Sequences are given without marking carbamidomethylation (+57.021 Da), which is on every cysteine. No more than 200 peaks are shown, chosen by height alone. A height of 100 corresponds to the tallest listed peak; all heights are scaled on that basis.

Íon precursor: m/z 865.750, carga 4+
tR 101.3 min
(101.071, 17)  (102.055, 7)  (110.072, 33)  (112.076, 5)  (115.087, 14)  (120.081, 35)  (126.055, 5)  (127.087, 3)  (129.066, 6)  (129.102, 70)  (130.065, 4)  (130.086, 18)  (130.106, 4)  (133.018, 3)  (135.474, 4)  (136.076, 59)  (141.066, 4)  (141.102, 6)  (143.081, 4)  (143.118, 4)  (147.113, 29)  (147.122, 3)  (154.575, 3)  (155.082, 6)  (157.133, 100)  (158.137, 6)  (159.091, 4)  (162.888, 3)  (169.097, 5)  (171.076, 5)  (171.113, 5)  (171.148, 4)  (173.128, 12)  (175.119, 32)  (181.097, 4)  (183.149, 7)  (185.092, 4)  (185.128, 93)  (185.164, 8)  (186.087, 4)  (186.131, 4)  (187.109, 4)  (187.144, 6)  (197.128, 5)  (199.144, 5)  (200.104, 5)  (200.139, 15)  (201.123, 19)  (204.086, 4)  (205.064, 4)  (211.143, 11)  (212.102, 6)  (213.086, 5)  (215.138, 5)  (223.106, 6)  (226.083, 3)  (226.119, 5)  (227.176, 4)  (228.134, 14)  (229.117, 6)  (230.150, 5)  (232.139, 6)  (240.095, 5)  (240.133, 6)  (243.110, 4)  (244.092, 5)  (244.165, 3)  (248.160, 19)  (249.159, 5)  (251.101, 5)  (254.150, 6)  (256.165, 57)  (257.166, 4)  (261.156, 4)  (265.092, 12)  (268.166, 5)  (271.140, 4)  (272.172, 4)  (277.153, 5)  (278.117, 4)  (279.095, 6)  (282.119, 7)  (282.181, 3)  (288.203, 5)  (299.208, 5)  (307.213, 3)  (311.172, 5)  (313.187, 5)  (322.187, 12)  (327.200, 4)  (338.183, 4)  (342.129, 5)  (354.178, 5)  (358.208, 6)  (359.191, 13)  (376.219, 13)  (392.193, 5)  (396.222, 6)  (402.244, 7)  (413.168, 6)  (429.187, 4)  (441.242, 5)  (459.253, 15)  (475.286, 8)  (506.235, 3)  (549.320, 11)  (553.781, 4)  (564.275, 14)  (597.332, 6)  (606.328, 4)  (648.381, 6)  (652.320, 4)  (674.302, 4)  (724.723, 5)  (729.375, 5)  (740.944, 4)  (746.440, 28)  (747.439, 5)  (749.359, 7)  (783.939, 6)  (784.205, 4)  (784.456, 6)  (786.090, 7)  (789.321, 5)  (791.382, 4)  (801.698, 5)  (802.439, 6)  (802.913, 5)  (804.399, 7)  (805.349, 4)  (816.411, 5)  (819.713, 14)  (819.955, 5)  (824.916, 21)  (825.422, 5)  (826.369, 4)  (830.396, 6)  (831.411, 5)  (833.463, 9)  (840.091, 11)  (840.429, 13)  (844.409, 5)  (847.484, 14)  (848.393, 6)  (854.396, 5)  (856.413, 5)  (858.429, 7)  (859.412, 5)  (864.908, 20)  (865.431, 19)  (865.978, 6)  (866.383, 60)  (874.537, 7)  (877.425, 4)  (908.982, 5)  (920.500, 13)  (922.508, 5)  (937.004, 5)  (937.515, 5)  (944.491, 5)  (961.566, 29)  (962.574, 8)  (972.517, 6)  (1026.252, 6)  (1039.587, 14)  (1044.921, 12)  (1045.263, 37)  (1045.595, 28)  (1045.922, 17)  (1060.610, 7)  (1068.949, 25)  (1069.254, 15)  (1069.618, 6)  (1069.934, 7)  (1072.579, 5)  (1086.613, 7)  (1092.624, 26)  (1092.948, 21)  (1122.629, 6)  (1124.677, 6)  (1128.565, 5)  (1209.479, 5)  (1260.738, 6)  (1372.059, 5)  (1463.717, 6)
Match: ALAAGGYDVEKNNSRIKLGLKSLVSKGTLVQTK at M+1 (0.90)
Matched intensity: 39%
Cleavages seen: 13 of 32
Annotation: [(101.071, "imm. Q"), (102.055, "imm. E"), (129.102, "y1-H2O"), (130.086, "y1-NH3"), (130.106, "y1-H2O isotope"), (136.076, "imm. Y"), (147.113, "y1"), (157.133, "a2"), (158.137, "a2 isotope"), (185.128, "b2"), (186.087, "int. AGG"), (186.131, "b2 isotope"), (200.104, "int. AAG"), (230.150, "y2-H2O"), (248.160, "y2"), (256.165, "b3"), (257.166, "b3 isotope"), (299.208, "a4"), (313.187, "int. LAAG"), (327.200, "b4"), (358.208, "y3-H2O"), (359.191, "y3-NH3"), (376.219, "y3"), (441.242, "b6"), (475.286, "y4"), (652.320, "b13 2+"), (746.440, "y7"), (747.439, "y7 isotope"), (874.537, "y8"), (961.566, "y9"), (962.574, "y9 isotope"), (1044.921, "y29 3+"), (1045.263, "y29 3+ isotope"), (1045.595, "y29 3+ 2nd isotope"), (1045.922, "y29 3+ 3rd isotope"), (1260.738, "y12")]

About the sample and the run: The sample was taken from Homo sapiens. Experimental condition: material: peripheral blood mononuclear cells; treatment: inflammatory stimulation; extract: nuclear proteins; method: Q Exactive LC-MS/MS. Digestion protease: trypsin. Acquired with HCD fragmentation.